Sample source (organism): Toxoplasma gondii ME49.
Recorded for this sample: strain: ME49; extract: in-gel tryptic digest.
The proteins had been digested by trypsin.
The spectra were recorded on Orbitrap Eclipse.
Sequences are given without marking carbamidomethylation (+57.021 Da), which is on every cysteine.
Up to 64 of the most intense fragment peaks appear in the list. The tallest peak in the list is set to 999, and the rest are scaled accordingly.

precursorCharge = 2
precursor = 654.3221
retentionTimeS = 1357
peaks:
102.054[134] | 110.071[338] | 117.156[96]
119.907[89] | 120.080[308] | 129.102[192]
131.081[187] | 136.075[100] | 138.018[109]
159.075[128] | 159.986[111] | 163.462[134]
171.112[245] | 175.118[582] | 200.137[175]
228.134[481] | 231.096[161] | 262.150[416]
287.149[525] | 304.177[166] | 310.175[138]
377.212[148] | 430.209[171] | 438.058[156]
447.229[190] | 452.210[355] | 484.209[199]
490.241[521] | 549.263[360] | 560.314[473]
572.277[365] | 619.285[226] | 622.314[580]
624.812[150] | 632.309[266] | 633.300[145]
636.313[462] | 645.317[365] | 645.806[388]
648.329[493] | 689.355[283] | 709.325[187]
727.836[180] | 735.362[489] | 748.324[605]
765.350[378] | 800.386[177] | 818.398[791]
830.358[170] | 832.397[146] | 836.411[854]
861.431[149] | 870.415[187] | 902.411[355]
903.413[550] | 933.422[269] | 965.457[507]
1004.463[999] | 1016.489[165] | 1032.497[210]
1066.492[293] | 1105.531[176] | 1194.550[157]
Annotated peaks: immonium E 102.054, b2 171.112, y1 175.118, y3 377.212, y5 549.263, p-H2O++ 645.317, p-NH3++ 645.806, y6 648.329, y7 735.362, y8-H2O 818.398, y8 836.411, y9 965.457, b11 1032.497, y10 1066.492, y12 1194.550
Top candidate: LGATETSVGDTTR
Certainty: 0.99
Modified residues: none; Formula: C52H90N16O23; Calculated mass: 1306.6365 Da; Intensity explained: 31%; Cleavages seen: 11 of 12; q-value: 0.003; Measured neutral mass: 1306.630 Da; Residues the ladder does not order: G9-D10
Another precursor seems to contribute: FRADEEIGGGTR, charge 2, m/z 654.32; its peaks: b2 304.177, y5 447.229, b4 490.241, y6 560.314, b5 619.285, y7 689.355, b6 748.324, y9 933.422, y10 1004.463